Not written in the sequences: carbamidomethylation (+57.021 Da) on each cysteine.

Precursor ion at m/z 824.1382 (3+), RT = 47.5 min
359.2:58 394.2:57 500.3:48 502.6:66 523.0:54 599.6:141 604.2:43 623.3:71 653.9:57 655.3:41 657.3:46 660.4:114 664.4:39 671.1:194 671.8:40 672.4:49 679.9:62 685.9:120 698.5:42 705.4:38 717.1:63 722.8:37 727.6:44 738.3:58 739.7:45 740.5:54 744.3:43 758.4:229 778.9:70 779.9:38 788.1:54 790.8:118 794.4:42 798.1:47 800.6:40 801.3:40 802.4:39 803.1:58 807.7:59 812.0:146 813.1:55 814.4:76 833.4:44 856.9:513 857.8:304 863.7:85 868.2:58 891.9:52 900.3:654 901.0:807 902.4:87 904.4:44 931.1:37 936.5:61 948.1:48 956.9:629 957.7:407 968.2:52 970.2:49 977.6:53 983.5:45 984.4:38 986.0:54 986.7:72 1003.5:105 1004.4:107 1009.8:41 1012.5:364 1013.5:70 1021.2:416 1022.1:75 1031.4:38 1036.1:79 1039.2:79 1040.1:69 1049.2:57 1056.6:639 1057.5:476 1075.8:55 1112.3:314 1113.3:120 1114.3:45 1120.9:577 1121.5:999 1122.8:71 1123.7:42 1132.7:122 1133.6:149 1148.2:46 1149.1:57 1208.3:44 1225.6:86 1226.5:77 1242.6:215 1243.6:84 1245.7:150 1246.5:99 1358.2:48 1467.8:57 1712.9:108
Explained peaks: y19^2+ 1121.5, y15^2+ 900.3, y18^2+ 1056.6, y16^2+ 956.9, y14^2+ 856.9, y17^2+ 1021.2, b10 or y19-18^2+ 1112.3, b7 758.4, y11-18^2+ or b6 671.1, y10 1245.7, y5 599.6, y9 1132.7, y20^3+ 790.8, y14 1712.9, y8 1003.5, y10 M+1 1246.5, b11 1225.6, b15-18^2+ 863.7, b11 M+1 1226.5, y11^2+ 679.9, b16^2+ 936.5, b3 359.2, b13 1467.8, b17^2+ 986.0, y4 500.3, y6 727.6
Best hit: TKEAQLSPEQILEFEKVVILR - high, 99%
Modifications: none
Formula: C112H188N28O34
Monoisotopic mass: 2469.3843 Da
Mass error: +3.4 ppm
Share of listed intensity explained: 46%
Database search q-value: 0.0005
Source protein: Protein translocase subunit SecA (secA, A0A2T5IMH3)
Residues: 700-720
Taxon: Trichococcus patagoniensis
Precursor neutral mass: 2469.393 Da
Order taken from the database: P8-Q10, F14-E15, V18-R21

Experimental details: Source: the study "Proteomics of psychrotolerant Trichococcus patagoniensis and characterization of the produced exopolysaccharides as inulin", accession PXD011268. Biological source: Trichococcus patagoniensis. Sample details: strain: DSM 18806T; material: cells; treatment: growth at 30 °C; extract: French press lysate, in-gel tryptic digest; fraction: gel slice a. The digestion used trypsin. Instrument: LTQ Orbitrap; fragmentation: CID. Fragment masses are of low resolution, good to about 0.5 m/z.